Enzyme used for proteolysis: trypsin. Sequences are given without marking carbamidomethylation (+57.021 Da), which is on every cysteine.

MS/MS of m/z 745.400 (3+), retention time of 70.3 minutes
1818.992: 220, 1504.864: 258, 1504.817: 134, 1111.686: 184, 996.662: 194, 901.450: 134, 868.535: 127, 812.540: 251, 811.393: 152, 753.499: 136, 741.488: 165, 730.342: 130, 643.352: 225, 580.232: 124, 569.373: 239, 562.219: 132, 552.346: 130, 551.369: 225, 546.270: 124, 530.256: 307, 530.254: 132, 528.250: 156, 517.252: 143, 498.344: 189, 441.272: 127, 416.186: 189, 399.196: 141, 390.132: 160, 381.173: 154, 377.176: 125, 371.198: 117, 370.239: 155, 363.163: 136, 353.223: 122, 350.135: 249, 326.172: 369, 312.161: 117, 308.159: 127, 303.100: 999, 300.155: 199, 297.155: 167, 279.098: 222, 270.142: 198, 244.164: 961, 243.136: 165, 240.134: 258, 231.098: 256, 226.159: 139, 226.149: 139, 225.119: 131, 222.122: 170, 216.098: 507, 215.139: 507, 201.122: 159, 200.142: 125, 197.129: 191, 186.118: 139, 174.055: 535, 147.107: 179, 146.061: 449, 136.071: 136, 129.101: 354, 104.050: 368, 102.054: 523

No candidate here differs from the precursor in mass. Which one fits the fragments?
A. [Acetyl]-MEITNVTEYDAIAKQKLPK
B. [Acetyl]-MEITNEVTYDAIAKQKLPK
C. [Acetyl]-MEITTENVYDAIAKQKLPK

A, which is [Acetyl]-MEITNVTEYDAIAKQKLPK.

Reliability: confident
Peak assignments:
| m/z | ion |
|---|---|
| 102.054 | imm E |
| 104.050 | imm M |
| 129.101 | y1-H2O |
| 146.061 | a1 |
| 174.055 | b1 |
| 244.164 | y2 |
| 300.155 | internal-DAI |
| 303.100 | b2 |
| 350.135 | internal-YDA |
| 416.186 | b3 |
| 730.342 | b6 |
| 741.488 | y6 |
| 811.393 | b14²⁺ |
| 812.540 | y7 |
| 996.662 | y9 |
| 1111.686 | y10 |
| 1504.817 | y13 |
| 1818.992 | y16 |